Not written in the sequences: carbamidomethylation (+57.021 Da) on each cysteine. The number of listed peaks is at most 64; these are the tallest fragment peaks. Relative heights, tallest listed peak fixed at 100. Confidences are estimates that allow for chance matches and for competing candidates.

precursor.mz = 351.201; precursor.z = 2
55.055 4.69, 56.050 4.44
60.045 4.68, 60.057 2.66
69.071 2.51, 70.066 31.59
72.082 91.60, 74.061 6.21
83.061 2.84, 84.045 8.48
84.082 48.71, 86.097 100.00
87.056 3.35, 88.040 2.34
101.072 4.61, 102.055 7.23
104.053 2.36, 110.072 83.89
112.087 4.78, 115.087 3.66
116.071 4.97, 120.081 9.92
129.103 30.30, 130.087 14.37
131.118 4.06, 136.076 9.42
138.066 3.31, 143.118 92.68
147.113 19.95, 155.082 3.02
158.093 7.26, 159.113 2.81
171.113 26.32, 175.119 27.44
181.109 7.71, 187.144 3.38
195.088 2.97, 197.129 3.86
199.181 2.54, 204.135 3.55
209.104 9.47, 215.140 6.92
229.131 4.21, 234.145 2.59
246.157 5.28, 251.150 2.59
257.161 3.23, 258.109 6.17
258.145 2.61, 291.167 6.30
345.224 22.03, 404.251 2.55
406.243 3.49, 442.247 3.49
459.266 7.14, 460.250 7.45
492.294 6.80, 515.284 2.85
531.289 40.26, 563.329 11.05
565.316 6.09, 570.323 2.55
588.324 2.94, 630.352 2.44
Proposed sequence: AVADAVR, 0.99
Formula: C29H52N10O10; Monoisotopic mass: 700.3868 Da; Backbone bonds with an ion: 5 of 6; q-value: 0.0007; Order not fixed by the main ion series: A5-V6
Matched peaks: 175.119 -> y1, 345.224 -> y3, 460.250 -> y4, 531.289 -> y5, 630.352 -> y6, 171.113 -> b2, 158.093 -> y1-NH3, 257.161 -> y2-NH3, 143.118 -> a2, 258.109 -> internal ADA, 72.082 -> imm V, 88.040 -> imm D, 112.087 -> imm R-NH3

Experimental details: Proteins were subjected to digestion with trypsin. These are HCD spectra.